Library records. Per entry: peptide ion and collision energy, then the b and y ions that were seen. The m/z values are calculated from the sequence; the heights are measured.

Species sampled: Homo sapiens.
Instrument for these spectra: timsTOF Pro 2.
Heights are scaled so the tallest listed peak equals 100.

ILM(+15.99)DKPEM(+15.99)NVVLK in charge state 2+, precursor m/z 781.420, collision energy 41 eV
  260.197 62 (y_2)
  359.265 34 (y_3)
  489.238 39 (b_4)
  572.377 100 (y_5)
  945.507 61 (y_8)
  1188.629 33 (y_10)
  1203.575 34 (b_10)
  1302.643 36 (b_11)
  1335.665 49 (y_11)
  1415.727 42 (b_12)

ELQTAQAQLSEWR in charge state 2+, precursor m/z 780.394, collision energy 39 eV
  361.198 41 (y_2)
  371.193 40 (b_3)
  472.240 76 (b_4)
  490.241 36 (y_3)
  543.277 46 (b_5)
  577.273 95 (y_4)
  671.336 19 (b_6)
  690.357 71 (y_5)
  742.373 45 (b_7)
  818.416 37 (y_6)
  870.432 31 (b_8)
  889.453 37 (y_7)
  983.516 26 (b_9)
  1017.511 100 (y_8)
  1088.548 60 (y_9)
  1189.596 38 (y_10)
  1317.655 14 (y_11)

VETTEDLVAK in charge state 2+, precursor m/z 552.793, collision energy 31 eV
  431.214 41 (b_4)
  545.329 43 (y_5)
  560.256 50 (b_5)
  674.372 47 (y_6)
  775.420 40 (y_7)
  788.367 47 (b_7)
  876.467 100 (y_8)
  887.436 21 (b_8)
  1005.510 79 (y_9)